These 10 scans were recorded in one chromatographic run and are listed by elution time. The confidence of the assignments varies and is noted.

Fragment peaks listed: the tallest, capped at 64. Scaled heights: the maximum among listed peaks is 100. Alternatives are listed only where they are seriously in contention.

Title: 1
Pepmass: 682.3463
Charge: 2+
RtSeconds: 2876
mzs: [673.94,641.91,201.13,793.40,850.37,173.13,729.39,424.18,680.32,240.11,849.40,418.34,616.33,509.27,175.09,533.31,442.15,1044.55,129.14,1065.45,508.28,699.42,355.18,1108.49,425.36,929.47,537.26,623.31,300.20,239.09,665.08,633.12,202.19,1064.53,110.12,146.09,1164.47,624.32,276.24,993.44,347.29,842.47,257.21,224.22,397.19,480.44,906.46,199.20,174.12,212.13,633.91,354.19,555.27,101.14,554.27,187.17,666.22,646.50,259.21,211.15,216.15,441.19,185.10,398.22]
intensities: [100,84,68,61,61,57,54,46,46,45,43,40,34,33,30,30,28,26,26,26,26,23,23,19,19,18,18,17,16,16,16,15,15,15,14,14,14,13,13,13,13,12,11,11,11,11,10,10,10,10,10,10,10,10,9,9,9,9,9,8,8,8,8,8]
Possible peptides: {"TVVSQPEN[Deamidated]GLYR": "good, 90%"}
Precursor mass error: +0.1 ppm; Bonds covered: 6 of 11; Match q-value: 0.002; Measured neutral mass: 1362.678 Da; Stretches of unproven order: T1-V2, S4-Q5, P6-E7, G9-Y11
Matched peaks: {"175.09": "y1", "508.28": "y4", "623.31": "y5", "849.40": "y7", "1064.53": "y9", "201.13": "b2", "300.20": "b3", "173.13": "a2"}

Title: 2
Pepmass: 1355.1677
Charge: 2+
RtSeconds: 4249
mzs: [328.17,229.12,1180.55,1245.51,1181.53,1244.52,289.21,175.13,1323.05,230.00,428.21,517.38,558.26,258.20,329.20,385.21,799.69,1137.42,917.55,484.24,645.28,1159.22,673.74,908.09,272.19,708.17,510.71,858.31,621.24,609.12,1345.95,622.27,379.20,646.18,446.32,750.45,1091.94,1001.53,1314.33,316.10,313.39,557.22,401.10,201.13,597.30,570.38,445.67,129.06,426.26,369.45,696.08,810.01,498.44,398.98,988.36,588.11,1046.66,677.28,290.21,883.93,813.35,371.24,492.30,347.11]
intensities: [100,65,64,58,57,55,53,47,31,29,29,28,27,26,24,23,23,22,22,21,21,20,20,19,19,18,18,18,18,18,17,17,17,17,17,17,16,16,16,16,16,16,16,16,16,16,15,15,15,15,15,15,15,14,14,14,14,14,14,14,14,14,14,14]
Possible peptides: {"VEVLSSGADDYVTKPFHIEEVM[Oxidation]AR selected as M+1": "good, 90%"}
Bonds covered: 8 of 23; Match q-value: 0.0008; Measured neutral mass: 2708.321 Da (M+1 peak); Stretches of unproven order: V1-E2, L4-D9, D10-K14, P15-I18, V21-A23
Matched peaks: {"175.13": "y1", "492.30": "y4", "621.24": "y5", "750.45": "y6", "1244.52": "y10", "229.12": "b2", "328.17": "b3", "858.31": "b9", "597.30": "b6-H2O", "201.13": "a2", "1345.95": "prec-H2O(2+)"}

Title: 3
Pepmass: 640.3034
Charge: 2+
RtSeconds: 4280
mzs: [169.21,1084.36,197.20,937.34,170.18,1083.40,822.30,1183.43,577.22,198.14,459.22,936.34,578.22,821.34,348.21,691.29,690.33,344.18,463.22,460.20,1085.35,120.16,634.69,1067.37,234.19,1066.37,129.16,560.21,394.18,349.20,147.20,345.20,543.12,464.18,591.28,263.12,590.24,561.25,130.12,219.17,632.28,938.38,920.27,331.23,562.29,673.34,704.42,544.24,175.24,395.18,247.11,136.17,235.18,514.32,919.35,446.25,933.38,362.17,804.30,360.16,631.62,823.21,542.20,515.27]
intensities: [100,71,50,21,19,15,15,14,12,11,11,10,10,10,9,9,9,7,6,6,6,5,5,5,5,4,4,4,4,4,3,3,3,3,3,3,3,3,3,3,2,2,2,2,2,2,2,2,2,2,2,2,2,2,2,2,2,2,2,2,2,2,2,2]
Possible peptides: {"PVFDMLNDNSK": "firm, 99%"}
Precursor mass error: +0.6 ppm; Bonds covered: 9 of 10; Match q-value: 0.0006; Measured neutral mass: 1278.592 Da; Cleavage: one end was not made by the enzyme; Stretches of unproven order: P1-V2
Matched peaks: {"147.20": "y1", "234.19": "y2", "348.21": "y3", "463.22": "y4", "577.22": "y5", "690.33": "y6", "821.34": "y7", "936.34": "y8", "1083.40": "y9", "197.20": "b2", "344.18": "b3", "459.22": "b4", "590.24": "b5", "129.16": "y1-H2O", "331.23": "y3-NH3", "560.21": "y5-NH3", "673.34": "y6-NH3", "804.30": "y7-NH3", "919.35": "y8-NH3", "1066.37": "y9-NH3", "169.21": "a2", "120.16": "Imm-F"}

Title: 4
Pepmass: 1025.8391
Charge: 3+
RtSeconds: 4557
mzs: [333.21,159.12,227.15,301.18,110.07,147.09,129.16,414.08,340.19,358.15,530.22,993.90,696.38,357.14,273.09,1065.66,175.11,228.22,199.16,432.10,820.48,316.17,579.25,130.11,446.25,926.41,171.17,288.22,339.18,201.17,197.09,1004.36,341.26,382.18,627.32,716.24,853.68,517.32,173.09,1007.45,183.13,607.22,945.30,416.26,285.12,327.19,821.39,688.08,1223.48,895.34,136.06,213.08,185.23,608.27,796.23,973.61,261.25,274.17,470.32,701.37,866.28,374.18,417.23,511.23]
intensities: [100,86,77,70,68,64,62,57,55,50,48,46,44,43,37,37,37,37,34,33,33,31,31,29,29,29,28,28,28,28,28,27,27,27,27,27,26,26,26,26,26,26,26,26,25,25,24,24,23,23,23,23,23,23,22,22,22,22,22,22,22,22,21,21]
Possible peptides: {"HYMFHTKPEDLTETERQEITAALWK selected as M+1": "firm, 98%"}
Bonds covered: 12 of 24; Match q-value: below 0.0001; Measured neutral mass: 3074.495 Da (M+1 peak); Stretches of unproven order: H1-Y2, T6-K7, P8-D10, L11-T14, E15-I19, T20-A21
Matched peaks: {"147.09": "y1", "333.21": "y2", "446.25": "y3", "517.32": "y4", "895.34": "y15(2+)", "1065.66": "y18(2+)", "301.18": "b2", "432.10": "b3", "579.25": "b4", "716.24": "b5", "945.30": "b7", "866.28": "b14(2+)", "796.23": "b19(3+)", "853.68": "b21(3+)", "129.16": "y1-H2O", "273.09": "a2", "110.07": "Imm-H", "136.06": "Imm-Y", "159.12": "Imm-W"}

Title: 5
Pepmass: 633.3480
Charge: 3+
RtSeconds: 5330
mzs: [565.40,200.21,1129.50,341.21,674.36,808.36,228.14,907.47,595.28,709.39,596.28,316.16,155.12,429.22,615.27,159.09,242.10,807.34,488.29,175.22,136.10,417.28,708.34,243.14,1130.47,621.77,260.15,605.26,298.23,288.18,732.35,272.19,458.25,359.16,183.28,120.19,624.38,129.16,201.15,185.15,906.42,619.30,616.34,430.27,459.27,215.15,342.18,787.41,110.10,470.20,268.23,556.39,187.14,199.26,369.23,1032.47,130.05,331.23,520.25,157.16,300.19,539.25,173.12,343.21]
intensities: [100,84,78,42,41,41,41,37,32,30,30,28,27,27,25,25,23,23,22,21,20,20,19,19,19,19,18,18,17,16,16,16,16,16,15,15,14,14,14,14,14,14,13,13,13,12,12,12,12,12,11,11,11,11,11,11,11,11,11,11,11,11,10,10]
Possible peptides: {"NLIEWLPGSTIWAGK[Carbamidomethyl]R": "fair, 75%", "something else": "speculative, 25%"}
Measured neutral mass: 1897.022 Da
Matched peaks: {"175.22": "y1", "417.28": "y3", "488.29": "y4", "674.36": "y5", "787.41": "y6", "1032.47": "y9", "1129.50": "y10", "565.40": "y10(2+)", "621.77": "y11(2+)", "520.25": "y13(3+)", "595.28": "y15(3+)", "228.14": "b2", "341.21": "b3", "732.35": "b13-H2O(2+)", "200.21": "a2", "470.20": "b4 or y4-H2O", "556.39": "b10(2+) or y10-H2O(2+)", "159.09": "Imm-W", "1130.47": "y10+i"}

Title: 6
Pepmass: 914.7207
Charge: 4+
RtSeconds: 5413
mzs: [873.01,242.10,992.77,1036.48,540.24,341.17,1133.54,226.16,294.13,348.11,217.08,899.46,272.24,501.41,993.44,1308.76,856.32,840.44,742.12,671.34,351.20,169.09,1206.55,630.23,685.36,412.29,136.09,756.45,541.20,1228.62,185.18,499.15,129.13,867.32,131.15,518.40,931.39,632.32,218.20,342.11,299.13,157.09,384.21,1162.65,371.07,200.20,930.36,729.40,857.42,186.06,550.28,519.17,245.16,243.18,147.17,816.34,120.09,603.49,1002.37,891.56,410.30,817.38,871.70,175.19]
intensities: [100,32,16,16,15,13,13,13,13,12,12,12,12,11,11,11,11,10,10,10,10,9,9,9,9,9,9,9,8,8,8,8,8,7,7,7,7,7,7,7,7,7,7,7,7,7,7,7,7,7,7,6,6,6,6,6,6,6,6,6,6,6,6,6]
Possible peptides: no reliable match
Measured neutral mass: 3654.854 Da

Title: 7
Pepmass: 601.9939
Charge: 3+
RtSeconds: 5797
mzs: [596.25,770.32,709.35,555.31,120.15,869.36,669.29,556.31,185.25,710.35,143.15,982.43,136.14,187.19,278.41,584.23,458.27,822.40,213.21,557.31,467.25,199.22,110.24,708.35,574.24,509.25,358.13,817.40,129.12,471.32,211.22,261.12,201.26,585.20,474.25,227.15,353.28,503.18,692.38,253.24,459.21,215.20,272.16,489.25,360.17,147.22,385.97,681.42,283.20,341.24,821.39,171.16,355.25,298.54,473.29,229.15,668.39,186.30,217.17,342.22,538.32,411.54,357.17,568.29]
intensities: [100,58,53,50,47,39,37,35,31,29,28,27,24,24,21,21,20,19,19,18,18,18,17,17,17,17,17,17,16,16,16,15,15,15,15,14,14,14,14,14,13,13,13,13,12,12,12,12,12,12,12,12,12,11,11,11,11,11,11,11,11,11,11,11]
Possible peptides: {"[Delta:H(2)C(2)]-VLNNEIILVTC[Carbamidomethyl]GSAFK": "fair, 80%", "something else": "speculative, 20%"}
Measured neutral mass: 1802.960 Da
Matched peaks: {"147.22": "y1", "509.25": "y5", "669.29": "y6", "770.32": "y7", "869.36": "y8", "982.43": "y9", "353.28": "b3", "467.25": "b4", "709.35": "b6", "822.40": "b7", "211.22": "a2", "568.29": "b10(2+) or a5", "120.15": "Imm-F", "710.35": "b6+i"}

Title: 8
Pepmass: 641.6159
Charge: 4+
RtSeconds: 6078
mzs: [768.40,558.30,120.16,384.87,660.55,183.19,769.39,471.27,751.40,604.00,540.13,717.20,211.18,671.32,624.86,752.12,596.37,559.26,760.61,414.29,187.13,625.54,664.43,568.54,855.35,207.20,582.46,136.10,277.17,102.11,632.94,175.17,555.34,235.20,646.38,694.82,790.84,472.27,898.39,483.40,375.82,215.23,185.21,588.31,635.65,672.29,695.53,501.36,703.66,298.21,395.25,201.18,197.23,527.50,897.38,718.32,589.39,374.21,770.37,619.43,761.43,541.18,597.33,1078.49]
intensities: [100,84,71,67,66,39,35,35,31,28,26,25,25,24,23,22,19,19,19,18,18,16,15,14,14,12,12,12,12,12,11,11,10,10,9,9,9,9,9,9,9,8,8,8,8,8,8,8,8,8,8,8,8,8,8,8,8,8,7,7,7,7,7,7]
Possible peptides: {"LPLALRPGM[Oxidation]LIGALSFEPLSGPAAR": "firm, 99%"}
Precursor mass error: -0.4 ppm; Bonds covered: 17 of 24; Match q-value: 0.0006; Measured neutral mass: 2562.434 Da; Stretches of unproven order: L1-P2, L3-A4, L5-R6, P7-M9, P22-A24
Matched peaks: {"175.17": "y1", "414.29": "y4", "471.27": "y5", "558.30": "y6", "671.32": "y7", "768.40": "y8", "384.87": "y8(2+)", "897.38": "y9", "211.18": "b2", "395.25": "b4", "664.43": "b6", "483.40": "b9(2+)", "1078.49": "b10", "596.37": "b11(2+)", "624.86": "b12(2+)", "660.55": "b13(2+)", "717.20": "b14(2+)", "760.61": "b15(2+)", "898.39": "b17(2+)", "646.38": "b6-H2O", "183.19": "a2", "751.40": "b15-H2O(2+) or y8-NH3", "120.16": "Imm-F", "472.27": "y5+i", "559.26": "y6+i", "672.29": "y7+i", "769.39": "y8+i"}

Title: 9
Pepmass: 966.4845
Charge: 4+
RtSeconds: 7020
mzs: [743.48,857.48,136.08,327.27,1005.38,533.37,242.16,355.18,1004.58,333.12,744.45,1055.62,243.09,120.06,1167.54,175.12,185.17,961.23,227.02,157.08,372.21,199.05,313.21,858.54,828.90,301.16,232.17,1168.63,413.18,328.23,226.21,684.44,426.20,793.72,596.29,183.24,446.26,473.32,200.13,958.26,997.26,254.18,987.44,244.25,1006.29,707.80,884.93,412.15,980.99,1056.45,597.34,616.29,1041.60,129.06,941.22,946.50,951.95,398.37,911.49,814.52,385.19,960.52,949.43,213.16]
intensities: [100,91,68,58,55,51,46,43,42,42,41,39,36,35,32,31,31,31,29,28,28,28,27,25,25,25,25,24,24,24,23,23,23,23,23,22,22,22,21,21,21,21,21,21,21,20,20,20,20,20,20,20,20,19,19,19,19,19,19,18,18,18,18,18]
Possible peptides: {"ALGIAGIFGGEHSGVN[Deamidated]GETQNVLLEC[Carbamidomethyl]AYFNPLSITGR": "tentative, 55%", "something else": "tentative, 45%"}
Measured neutral mass: 3861.909 Da
Matched peaks: {"175.12": "y1", "232.17": "y2", "333.12": "y3", "446.26": "y4", "533.37": "y5", "1004.58": "y9", "1167.54": "y10", "185.17": "b2", "242.16": "b3", "355.18": "b4", "426.20": "b5", "596.29": "b7", "884.93": "b19(2+)", "949.43": "b20(2+)", "1055.62": "b22(2+)", "327.27": "a4", "157.08": "y1-H2O or a2", "372.21": "y7(2+) or b8(2+)", "743.48": "y7 or b8", "857.48": "y8 or b10", "120.06": "Imm-F", "136.08": "Imm-Y"}

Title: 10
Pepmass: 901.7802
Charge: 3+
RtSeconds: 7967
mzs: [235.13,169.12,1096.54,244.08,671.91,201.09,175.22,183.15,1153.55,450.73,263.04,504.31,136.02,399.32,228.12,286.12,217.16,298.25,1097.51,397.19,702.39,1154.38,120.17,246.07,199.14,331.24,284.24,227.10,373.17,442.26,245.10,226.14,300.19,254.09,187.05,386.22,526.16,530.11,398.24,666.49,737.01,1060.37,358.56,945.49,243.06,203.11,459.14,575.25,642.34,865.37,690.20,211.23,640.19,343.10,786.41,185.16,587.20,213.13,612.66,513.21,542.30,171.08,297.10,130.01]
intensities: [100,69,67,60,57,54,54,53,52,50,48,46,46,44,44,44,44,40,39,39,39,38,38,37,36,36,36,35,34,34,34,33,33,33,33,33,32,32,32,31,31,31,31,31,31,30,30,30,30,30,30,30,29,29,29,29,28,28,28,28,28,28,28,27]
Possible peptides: {"DFLPGMLDATAGGVVQADEQLLESAR": "fair, 75%", "something else": "speculative, 25%"}
Measured neutral mass: 2702.319 Da
Matched peaks: {"175.22": "y1", "246.07": "y2", "575.25": "y5", "945.49": "y8", "1060.37": "y9", "786.41": "y15(2+)", "263.04": "b2", "530.11": "b5", "228.12": "y2-H2O", "513.21": "b5-NH3", "235.13": "a2", "120.17": "Imm-F"}

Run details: Taxonomy: Salmonella phage SPN3US. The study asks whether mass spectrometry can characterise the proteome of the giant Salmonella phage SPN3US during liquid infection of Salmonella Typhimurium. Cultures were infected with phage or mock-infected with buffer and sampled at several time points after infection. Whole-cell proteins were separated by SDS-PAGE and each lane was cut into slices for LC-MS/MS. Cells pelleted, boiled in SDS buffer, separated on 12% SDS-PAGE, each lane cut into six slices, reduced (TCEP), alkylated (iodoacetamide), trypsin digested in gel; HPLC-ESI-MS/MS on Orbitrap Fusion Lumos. Sample conditions: material: cells; medium: M9CA medium with glucose. The digestion used trypsin. Source instrument: Orbitrap Fusion Lumos. The fragment scans are low resolution (about ±0.5 m/z).